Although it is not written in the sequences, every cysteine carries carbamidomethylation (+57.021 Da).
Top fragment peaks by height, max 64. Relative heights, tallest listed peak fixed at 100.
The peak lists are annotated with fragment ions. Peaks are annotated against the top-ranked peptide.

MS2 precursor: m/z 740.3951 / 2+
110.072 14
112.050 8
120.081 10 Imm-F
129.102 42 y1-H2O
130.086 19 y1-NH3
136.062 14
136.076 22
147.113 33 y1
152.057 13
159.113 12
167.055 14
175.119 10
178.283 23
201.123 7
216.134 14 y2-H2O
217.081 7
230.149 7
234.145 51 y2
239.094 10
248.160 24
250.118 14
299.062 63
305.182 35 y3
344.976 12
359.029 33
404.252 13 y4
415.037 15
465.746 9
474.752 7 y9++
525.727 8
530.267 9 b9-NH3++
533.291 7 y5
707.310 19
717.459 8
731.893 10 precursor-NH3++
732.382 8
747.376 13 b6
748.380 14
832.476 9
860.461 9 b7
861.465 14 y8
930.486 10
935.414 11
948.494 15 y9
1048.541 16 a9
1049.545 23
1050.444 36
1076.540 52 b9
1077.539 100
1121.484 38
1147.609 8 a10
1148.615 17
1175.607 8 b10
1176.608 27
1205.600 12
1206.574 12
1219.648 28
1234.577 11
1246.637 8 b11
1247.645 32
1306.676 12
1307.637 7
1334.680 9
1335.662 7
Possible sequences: {"FLRDSQLSEVASK": 0.99}
Mods: none; Calculated mass: 1478.7729 Da; Precursor mass error: +1.9 ppm; Matched intensity: 33%; Backbone bonds with an ion: 9 of 12; Order not shown by the fragments: F1-D4

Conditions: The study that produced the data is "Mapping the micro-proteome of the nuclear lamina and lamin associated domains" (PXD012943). Derived from Mus musculus. The peptides come from proteins digested with trypsin. Fragmentation: HCD; instrument: LTQ Orbitrap.